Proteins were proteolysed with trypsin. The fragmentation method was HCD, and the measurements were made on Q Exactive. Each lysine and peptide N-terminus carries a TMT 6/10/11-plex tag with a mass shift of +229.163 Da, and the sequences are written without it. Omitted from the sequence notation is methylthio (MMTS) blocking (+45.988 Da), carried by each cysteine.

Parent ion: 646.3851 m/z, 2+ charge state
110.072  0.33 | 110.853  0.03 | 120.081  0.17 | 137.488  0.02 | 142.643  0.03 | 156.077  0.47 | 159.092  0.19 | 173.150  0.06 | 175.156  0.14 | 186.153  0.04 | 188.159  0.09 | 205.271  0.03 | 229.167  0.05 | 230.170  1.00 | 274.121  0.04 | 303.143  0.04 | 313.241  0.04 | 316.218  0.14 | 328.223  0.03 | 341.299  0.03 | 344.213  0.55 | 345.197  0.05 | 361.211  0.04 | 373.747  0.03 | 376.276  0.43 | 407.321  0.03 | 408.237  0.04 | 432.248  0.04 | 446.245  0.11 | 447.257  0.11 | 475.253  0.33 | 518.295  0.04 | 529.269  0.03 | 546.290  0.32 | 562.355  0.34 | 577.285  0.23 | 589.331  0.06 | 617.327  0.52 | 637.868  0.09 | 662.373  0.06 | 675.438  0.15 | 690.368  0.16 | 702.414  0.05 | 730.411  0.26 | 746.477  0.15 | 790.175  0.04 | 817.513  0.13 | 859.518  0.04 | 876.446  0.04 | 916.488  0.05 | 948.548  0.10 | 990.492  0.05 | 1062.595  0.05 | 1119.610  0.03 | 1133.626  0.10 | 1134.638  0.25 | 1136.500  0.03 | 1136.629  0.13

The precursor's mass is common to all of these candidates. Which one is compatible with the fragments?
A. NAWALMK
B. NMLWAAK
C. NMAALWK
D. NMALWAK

C, sequence NMAALWK. The matched b and y ions number 4 for A, 6 for B, 12 for C and 9 for D.

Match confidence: very high
Assignments: 376.276 is y1; 562.355 is y2; 675.438 is y3; 746.477 is y4; 817.513 is y5; 948.548 is y6; 344.213 is b1; 475.253 is b2; 546.290 is b3; 617.327 is b4; 730.411 is b5; 916.488 is b6; 529.269 is b3-NH3; 316.218 is a1; 447.257 is a2; 518.295 is a3; 589.331 is a4; 702.414 is a5; 637.868 is p-NH3 2+; 274.121 is int MAA; 159.092 is imm W; 230.170 is intact tag